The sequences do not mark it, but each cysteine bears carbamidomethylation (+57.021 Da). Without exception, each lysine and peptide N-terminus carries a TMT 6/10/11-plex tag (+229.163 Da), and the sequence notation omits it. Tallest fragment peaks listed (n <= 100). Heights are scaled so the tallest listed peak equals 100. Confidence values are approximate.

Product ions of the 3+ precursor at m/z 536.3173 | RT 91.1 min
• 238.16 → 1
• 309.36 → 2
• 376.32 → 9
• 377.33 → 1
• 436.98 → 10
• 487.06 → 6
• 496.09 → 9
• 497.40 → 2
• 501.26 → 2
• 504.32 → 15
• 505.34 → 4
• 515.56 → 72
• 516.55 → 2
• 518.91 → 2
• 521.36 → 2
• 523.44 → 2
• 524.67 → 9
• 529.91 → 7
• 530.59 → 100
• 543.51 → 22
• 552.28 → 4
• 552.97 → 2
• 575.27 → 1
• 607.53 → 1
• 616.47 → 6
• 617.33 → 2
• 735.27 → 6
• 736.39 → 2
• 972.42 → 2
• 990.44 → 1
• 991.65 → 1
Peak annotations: 376.32 y1; 504.32 y2; 309.36 y3^2+; 436.98 y6^2+; 735.27 b4; 990.44 b7; 496.09 b7^2+; 552.28 b8^2+; 616.47 b9^2+; 543.51 b8-H2O^2+; 530.59 precursor-H2O^3+; 377.33 y1 13C; 505.34 y2 13C; 736.39 b4 13C
Proposed peptides: {"VFVCPGTLQK": 0.99}
Modified residues: only the fixed ones
Theoretical neutral mass: 1605.9318 Da
Precursor mass error: -1.1 ppm
Intensity explained: 62%
Bond coverage: 4 of 9
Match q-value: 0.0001
Taxon: Mus musculus

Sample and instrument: The sample was prepared from Mus musculus. Digestion of the proteins employed trypsin. The fragmentation method was CID. Low-resolution MS/MS; allow 0.5 m/z on fragment masses.